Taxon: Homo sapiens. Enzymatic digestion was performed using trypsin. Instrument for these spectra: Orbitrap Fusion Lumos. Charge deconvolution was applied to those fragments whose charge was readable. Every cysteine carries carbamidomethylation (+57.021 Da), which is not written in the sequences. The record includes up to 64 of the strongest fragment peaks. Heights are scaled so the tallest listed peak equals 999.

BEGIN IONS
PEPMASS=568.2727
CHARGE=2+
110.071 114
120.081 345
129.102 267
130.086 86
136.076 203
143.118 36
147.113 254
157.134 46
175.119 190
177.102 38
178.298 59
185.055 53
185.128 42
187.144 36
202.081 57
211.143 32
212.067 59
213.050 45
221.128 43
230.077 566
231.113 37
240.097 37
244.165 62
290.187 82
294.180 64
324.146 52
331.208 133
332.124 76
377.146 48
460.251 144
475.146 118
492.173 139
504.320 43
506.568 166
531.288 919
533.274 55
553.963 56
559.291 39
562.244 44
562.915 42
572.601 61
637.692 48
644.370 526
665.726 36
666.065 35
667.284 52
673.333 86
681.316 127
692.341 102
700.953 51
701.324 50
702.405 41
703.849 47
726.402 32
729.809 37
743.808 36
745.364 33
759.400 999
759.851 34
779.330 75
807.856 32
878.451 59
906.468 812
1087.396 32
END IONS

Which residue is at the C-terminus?
R, that is, arginine.

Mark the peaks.
- y1+ +R, 175.119
- y3+ +GV, 331.208
- y4+ +E, 460.251
- y5+ +A, 531.288
- y6+ +I, 644.370
- y7+ +D, 759.400
- y8+ +F, 906.468
- b2+ +DN, 230.077
- b3+ +F, 377.146
- b4+ +D, 492.173
- b2-H2O+, 212.067
- b2-NH3+, 213.050
- b4-NH3+, 475.146
- a2+, 202.081
- IA-CO internal, 157.134
- IA internal, 185.128
- imm F, 120.081

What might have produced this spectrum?
  DNFDIAEGVR (prob. 0.99)

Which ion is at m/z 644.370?
m/z 644.370, ion y6+, the last 6 residues (IAEGVR), charge 1+.